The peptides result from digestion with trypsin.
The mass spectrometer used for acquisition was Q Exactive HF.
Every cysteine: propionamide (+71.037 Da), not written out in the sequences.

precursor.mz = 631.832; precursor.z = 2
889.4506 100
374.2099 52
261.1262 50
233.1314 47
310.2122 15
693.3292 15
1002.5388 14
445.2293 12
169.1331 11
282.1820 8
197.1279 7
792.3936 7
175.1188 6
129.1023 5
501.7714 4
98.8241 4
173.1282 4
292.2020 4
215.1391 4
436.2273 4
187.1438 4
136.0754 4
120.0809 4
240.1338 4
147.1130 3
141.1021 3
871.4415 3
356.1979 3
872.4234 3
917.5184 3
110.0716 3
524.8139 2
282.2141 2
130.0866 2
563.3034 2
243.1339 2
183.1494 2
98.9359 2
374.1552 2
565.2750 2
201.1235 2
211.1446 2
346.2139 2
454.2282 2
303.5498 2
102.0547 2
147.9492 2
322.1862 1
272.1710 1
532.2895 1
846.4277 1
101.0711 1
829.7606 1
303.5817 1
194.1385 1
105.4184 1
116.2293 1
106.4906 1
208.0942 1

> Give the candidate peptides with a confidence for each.
1. M[Oxidation]ILPVGAENFR | 0.99

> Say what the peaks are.
175.1188: y1, 322.1862: y2, 436.2273: y3, 565.2750: y4, 693.3292: y6, 792.3936: y7, 889.4506: y8, 445.2293: y8²⁺, 1002.5388: y9, 501.7714: y9²⁺, 261.1262: b2, 374.2099: b3, 871.4415: y8-H2O, 872.4234: y8-NH3, 197.1279: b2-CH4SO, 310.2122: b3-CH4SO, 356.1979: b3-H2O, 233.1314: a2, 346.2139: a3, 183.1494: internal LP-CO, 211.1446: internal LP, 454.2282: internal PVGAE, 102.0547: E immonium, 120.0809: F immonium